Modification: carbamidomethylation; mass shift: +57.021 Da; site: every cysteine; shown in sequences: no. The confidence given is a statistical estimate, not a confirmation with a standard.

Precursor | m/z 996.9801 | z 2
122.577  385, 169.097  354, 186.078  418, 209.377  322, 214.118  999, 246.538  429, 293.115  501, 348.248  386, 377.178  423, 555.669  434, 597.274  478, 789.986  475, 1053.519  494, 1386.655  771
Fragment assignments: 1053.519 y8; 1386.655 y11 +GYI; 214.118 b2 +VN; 377.178 b3 +Y
Rank 1: VNYETGYIDYEKLEEK
Confidence in the match: 0.90
Competing matches: none found
Molecular formula: C90H133N19O32; Share of listed intensity explained: 39%; Protein match: Serine hydroxymethyltransferase (LOC112292574, A9TQS1); Species: Physcomitrium patens; Measured neutral mass: 1991.946 Da; Order taken from the database: V1-N2, E4-T5, G6-I8, D9-K16

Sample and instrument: Source organism: Physcomitrium patens. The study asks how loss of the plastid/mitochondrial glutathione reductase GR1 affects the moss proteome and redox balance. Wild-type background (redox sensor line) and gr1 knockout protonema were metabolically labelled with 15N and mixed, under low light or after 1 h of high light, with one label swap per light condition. Recorded for this sample: material: protonema; treatment: high light; time: 1 h; mixed genotypes: wild type background (plastid roGFP2 sensor line) and gr1 knockout. Peptides were generated by digestion with trypsin. Instrument used: Q Exactive. Fragmentation used: HCD.